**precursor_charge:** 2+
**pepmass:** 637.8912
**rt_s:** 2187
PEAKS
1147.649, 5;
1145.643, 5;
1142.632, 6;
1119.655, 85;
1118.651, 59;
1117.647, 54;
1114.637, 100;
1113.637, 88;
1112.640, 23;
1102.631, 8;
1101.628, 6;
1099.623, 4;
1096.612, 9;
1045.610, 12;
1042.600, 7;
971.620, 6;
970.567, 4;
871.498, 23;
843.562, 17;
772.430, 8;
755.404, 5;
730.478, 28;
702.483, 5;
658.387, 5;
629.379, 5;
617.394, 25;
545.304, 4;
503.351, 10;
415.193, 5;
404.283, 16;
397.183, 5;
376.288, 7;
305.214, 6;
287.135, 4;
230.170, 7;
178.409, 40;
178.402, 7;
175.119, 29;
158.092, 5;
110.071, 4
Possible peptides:
1) [TMTpro]-VVNLLQER, almost certain
Error: -0.0 ppm; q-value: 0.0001; Protein: Protein transport protein Sec24A (SEC24A, O95486); Protein positions: 350-357; Organism: Homo sapiens; Observed mass: 1273.768 Da
Fragment matches:
y1	175.12
b4	730.48
b3	617.39
y7	871.50
b5	843.56
b1	404.28
b2	503.35
y6	772.43
a1	376.29
b6	971.62
cleaved tag	305.21
y6-NH3	755.40
y3-NH3	415.19
parent-NH3++	629.38
y5	658.39
a4	702.48
y1-NH3	158.09
y4	545.30
y2-NH3	287.14

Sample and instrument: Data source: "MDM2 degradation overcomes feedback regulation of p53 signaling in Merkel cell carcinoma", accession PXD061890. Taxonomy: Homo sapiens. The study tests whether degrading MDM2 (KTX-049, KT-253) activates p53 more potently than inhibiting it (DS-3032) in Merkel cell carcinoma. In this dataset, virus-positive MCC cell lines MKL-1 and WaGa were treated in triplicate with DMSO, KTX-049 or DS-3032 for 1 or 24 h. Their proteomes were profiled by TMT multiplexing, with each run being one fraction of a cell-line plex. The digesting enzyme was trypsin. Instrument: Orbitrap Fusion Lumos; fragmentation: HCD.